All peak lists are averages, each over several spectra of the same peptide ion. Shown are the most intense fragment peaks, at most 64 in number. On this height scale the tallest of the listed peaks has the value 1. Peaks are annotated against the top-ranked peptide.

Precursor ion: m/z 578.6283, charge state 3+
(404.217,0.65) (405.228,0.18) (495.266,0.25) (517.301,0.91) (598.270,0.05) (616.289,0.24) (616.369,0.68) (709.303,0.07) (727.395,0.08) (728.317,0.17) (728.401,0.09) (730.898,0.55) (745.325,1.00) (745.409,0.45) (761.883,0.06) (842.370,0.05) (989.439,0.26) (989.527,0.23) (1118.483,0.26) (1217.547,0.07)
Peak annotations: 404.217 [y4] | 405.228 [y4 iso1] | 495.266 [y9^2+] | 517.301 [y5] | 598.270 [b6-18] | 616.289 [b6] | 616.369 [y6] | 727.395 [y7-18] | 745.325 [b7] | 745.409 [y7] | 842.370 [b8] | 989.439 [b9] | 989.527 [y9] | 1118.483 [b10] | 1217.547 [b11]
First choice: KDDGTVEPFEVIGTAR
Posterior probability: 90%
Alternatives: none
Modifications: none
Share of listed intensity explained: 85%
Bond coverage: 7 of 15
Residues whose order the peaks leave open: K1-V6, G13-R16

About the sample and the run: The biological material was derived from Zea mays. The fragmentation method was CID.